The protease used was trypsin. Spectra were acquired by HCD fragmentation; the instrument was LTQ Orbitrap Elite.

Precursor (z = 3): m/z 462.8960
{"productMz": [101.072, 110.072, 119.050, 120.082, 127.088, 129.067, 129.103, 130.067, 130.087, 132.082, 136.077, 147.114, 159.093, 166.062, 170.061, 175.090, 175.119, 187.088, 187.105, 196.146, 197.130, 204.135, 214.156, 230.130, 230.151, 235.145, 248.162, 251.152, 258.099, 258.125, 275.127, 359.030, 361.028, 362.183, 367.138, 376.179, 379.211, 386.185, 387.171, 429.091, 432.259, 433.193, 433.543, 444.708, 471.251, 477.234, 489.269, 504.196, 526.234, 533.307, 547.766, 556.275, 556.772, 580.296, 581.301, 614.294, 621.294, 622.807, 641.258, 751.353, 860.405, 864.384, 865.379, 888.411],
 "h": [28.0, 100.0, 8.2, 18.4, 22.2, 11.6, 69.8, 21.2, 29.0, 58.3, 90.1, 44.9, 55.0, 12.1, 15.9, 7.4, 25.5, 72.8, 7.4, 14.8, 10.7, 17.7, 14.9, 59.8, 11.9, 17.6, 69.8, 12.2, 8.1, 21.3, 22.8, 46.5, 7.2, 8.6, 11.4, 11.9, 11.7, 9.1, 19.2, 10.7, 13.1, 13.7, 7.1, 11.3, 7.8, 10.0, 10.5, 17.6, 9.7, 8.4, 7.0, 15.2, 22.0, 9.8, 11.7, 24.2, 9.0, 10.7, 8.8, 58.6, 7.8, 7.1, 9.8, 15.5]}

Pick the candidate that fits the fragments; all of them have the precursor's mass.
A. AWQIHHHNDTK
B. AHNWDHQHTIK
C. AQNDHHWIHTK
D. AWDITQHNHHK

AWQIHHHNDTK, choice A. Matching b and y ions: 10 for A, 1 for B, 2 for C and 2 for D.

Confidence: 0.99
Annotation:
mz,ion
147.11,y1
248.16,y2
477.23,y4
614.29,y5
751.35,y6
376.18,y6++
888.41,y7
444.71,y7++
258.13,b2
386.19,b3
129.10,y1-H2O
130.09,y1-NH3
230.15,y2-H2O
556.28,y9-H2O++
556.77,y9-NH3++
230.13,a2
367.14,HND internal
379.21,QIH internal
504.20,HHND internal
526.23,HHHN internal
101.07,imm. Q
110.07,imm. H
159.09,imm. W